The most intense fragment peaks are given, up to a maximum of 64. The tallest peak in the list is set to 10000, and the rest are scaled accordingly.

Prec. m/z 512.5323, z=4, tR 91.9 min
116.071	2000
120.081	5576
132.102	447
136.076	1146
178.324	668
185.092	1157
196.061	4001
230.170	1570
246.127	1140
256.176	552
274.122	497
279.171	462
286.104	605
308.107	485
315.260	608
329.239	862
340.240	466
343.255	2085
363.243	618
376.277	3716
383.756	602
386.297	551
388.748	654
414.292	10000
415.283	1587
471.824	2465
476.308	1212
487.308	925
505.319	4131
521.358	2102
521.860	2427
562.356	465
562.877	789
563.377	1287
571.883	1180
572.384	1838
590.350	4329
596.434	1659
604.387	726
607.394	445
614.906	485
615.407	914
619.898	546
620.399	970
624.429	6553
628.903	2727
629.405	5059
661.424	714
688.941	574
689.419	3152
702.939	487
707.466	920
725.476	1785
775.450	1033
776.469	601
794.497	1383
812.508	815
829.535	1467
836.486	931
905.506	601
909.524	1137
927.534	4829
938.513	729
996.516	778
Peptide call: [TMT6plex]-VFNVFC[Carbamidomethyl]LYGNVEK[TMT6plex] (99%)
Mass error: -0.6 ppm; Cleavages seen: 11 of 12; Organism: Homo sapiens
Matched peaks:
imm. F 120.081
imm. Y 136.076
cleaved tag 230.170
b1 329.239
y1 376.277
b2 476.308
y2-H2O 487.308
y2 505.319
a3 562.356
b3 590.350
y3 604.387
a4 661.424
b4 689.419
y5 775.450
b5 836.486
y6 938.513
b6 996.516

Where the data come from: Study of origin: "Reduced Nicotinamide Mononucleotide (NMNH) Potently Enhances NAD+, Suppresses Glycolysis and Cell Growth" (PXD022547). The sample was taken from Homo sapiens. The sample: material: cultured cells. The proteins were cleaved with trypsin. Peptides were fragmented with HCD and the spectra were recorded on Orbitrap Fusion Lumos.